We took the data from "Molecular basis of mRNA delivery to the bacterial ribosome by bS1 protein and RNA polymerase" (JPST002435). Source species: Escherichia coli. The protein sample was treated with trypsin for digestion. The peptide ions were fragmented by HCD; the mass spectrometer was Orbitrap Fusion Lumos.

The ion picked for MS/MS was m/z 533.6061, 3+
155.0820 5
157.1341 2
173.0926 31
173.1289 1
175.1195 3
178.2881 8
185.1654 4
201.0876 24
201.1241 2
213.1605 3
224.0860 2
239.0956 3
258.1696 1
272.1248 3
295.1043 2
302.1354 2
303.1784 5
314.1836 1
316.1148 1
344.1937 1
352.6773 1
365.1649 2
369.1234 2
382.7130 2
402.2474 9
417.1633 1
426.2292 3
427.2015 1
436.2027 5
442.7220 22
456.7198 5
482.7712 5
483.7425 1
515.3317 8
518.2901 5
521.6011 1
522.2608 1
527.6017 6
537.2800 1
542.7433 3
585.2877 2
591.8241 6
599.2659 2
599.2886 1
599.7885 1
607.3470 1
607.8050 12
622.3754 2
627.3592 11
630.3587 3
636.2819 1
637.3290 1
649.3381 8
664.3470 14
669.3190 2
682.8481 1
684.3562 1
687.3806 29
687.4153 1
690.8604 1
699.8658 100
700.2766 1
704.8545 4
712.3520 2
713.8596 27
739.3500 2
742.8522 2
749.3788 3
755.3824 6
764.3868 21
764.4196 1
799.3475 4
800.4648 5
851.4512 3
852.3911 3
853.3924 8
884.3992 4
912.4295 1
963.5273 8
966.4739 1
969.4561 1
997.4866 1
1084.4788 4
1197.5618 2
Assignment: TAEDFALSHPGGALGR [0.95]
Mods: none; Precursor mass error: +7.2 ppm; Share of listed intensity explained: 25%; Bond coverage: 10 of 15; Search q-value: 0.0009; Source protein: Arabinose 5-phosphate isomerase KdsD (kdsD, Q8X9J0); Peptide ends: one end was not made by the enzyme; Stretches of unproven order: P10-G15
Interpreted peaks:
155.0820: b(2)-H2O
173.0926: b(2)
175.1195: y(1)
302.1354: b(3)
314.1836: y(7)²⁺
316.1148: int(AED)
382.7130: y(8)²⁺
417.1633: b(4)
426.2292: y(9)²⁺
482.7712: y(10)²⁺
518.2901: y(11)²⁺
527.6017: precursor-H2O³⁺
591.8241: y(12)²⁺
627.3592: y(7)
649.3381: y(13)²⁺
704.8545: y(14)-H2O²⁺
713.8596: y(14)²⁺
749.3788: y(15)²⁺
764.4196: y(8)
851.4512: y(9)